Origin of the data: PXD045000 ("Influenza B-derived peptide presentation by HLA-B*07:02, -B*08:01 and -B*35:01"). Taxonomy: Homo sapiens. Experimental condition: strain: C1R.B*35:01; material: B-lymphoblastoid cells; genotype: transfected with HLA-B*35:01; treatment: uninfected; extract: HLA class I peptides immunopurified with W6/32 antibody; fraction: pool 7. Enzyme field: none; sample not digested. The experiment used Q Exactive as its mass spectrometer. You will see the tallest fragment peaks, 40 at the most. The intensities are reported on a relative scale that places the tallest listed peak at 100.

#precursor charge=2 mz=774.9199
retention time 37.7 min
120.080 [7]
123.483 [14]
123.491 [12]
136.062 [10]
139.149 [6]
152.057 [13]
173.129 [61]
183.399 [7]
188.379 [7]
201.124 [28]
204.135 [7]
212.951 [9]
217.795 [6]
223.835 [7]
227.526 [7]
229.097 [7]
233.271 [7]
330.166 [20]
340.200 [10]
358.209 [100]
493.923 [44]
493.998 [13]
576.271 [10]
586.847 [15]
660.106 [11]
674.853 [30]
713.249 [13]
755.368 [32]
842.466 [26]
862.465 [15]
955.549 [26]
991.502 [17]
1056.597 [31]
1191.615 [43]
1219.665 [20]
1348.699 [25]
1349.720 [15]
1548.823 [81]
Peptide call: TVEYTLNKLEPGGK (prob. 0.99)
PTMs: none
Chemical formula: C69H113N17O23
Precursor error: +3.7 ppm
Bond coverage: 7 of 13
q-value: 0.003
From protein: Sortilin-related receptor (SORL1, Q92673)
Position in protein: 1988-2001
Taxon: Homo sapiens
Residues the ladder does not order: T1-V2, N7-E10, P11-G12, G13-K14
Fragment assignments: y2 204.135, y4 358.209, y8 842.466, y9 955.549, y10 1056.597, y11 1219.665, y12 1348.699, y12^2+ 674.853, b2 201.124, b3 330.166, b10 1191.615, a2 173.129, p 1548.823